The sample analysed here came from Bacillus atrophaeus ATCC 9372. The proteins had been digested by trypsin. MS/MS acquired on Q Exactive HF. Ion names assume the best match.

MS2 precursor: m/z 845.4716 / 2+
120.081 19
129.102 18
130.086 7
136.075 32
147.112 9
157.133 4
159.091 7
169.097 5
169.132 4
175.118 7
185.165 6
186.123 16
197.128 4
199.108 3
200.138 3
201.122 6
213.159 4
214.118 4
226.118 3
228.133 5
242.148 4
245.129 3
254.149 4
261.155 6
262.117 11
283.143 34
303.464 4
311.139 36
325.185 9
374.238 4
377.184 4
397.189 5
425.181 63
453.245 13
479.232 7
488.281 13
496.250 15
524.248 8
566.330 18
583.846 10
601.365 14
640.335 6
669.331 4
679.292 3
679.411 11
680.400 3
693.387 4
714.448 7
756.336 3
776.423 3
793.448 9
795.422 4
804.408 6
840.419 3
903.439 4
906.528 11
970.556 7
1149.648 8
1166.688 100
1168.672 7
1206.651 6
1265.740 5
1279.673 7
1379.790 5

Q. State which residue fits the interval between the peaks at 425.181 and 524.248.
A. Observed 99.067, residue mass 99.068, matched to valine (V).

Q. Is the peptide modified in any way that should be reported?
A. No, nothing to report.

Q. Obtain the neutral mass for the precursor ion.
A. Result 1688.929 Da; calc: (m/z − 1.00728) × 2.

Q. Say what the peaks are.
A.
  1166.69 y10
  425.18 b3
  311.14 b2
  283.14 a2
  136.08 immonium Y
  120.08 immonium F
  566.33 int PVQQI
  129.10 y1-H2O
  186.12 int NV-CO
  496.25 a4
  601.37 y5
  453.25 int PVQQ
  488.28 y4
  262.12 int FN
  679.41 int PVQQII
  583.85 y10 2+
  147.11 y1
  325.19 int PVQ
  524.25 b4
  1149.65 y10-NH3
  970.56 y8
  714.45 y6
  130.09 y1-NH3
  261.16 y2
  228.13 int VQ
  1379.79 y12
  397.19 a3
  374.24 y3
  169.13 int VP-CO
  242.15 int QI
  214.12 int NV
  197.13 int VP
  200.14 int VQ-CO

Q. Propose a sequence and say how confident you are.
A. YFNVPVQQIINLNK
Estimated confidence: 0.99
Lower-ranked matches: none

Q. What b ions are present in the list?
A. b2, b3 and b4.

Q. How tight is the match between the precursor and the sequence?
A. Computed m/z 845.4698, giving +2.2 ppm error.